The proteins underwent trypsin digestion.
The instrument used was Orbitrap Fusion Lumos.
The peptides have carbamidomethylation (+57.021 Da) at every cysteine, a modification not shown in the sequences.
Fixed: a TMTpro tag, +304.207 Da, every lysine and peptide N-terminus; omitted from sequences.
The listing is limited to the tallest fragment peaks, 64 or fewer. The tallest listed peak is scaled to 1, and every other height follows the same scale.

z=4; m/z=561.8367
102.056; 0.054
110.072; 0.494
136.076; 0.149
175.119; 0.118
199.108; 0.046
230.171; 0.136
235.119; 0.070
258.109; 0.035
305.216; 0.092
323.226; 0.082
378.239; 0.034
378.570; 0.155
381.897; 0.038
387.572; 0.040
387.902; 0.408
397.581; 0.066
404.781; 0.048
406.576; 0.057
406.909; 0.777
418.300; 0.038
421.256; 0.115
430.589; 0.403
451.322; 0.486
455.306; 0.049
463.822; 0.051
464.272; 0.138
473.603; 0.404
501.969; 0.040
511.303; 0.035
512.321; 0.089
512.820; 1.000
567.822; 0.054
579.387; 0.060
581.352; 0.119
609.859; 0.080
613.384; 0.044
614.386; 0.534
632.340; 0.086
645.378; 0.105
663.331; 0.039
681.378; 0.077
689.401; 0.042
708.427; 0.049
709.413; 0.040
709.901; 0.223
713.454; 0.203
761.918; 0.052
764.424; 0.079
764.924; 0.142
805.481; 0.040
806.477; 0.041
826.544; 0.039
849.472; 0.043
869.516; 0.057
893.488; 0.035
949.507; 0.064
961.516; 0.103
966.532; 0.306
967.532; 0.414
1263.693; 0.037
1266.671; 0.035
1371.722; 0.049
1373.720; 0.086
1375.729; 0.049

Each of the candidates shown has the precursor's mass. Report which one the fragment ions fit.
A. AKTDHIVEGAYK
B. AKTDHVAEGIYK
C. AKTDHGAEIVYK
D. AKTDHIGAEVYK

The answer is C. Matched b and y fragment ions: 7 for A, 7 for B, 16 for C and 9 for D.

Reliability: very strong, 99%
Peak labels: b4++ = 512.820 | b6+++ = 406.909 | y2 = 614.386 | immonium H = 110.072 | y1 = 451.322 | b5+++ = 387.902 | b8+++ = 473.603 | b7+++ = 430.589 | b8++ = 709.901 | y3 = 713.454 | immonium Y = 136.076 | b5++ = 581.352 | b7++ = 645.378 | cleaved tag = 305.216 | b6++ = 609.859 | immonium E = 102.056 | b3++ = 455.306 | b2++ = 404.781 | y4 = 826.544 | b9+++ = 511.303 | int GAE = 258.109